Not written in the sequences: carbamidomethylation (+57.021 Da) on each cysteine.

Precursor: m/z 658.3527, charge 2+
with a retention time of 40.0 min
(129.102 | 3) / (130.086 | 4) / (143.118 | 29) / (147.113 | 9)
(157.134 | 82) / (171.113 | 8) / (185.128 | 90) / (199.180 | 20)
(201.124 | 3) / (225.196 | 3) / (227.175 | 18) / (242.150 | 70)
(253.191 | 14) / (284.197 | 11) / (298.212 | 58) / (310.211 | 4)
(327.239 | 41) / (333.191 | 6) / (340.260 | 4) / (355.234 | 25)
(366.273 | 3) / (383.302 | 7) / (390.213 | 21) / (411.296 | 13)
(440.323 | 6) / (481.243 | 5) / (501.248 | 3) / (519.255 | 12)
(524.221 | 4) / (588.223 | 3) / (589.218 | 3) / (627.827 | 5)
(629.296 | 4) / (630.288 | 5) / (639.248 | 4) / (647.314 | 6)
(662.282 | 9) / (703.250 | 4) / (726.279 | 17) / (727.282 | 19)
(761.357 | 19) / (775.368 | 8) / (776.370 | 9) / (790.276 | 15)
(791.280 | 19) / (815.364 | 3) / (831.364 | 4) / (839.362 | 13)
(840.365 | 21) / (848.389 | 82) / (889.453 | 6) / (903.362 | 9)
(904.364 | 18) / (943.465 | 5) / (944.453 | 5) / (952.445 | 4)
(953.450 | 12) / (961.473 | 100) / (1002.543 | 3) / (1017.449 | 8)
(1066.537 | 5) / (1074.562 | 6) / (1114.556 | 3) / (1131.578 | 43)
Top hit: ALGILSNQEGWK [confident, 99%]
Calculated mass: 1314.6932 Da; Precursor mass error: -1.8 ppm; Measured neutral mass: 1314.691 Da
Explained peaks: 147.113 (y1), 333.191 (y2), 390.213 (y3), 519.255 (y4), 647.314 (y5), 761.357 (y6), 848.389 (y7), 961.473 (y8), 481.243 (y8++), 1074.562 (y9), 1131.578 (y10), 185.128 (b2), 242.150 (b3), 355.234 (b4), 129.102 (y1-H2O), 130.086 (y1-NH3), 501.248 (y4-H2O), 630.288 (y5-NH3), 831.364 (y7-NH3), 943.465 (y8-H2O), 944.453 (y8-NH3), 1114.556 (y10-NH3), 157.134 (a2), 327.239 (a4), 143.118 (int. LG-CO), 171.113 (int. LG), 199.180 (int. IL-CO), 201.124 (int. LS), 227.175 (int. IL), 284.197 (int. LGI)

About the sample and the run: Experimental condition: run type: standard. Precursors were fragmented using HCD. The sample consists of synthetic peptides.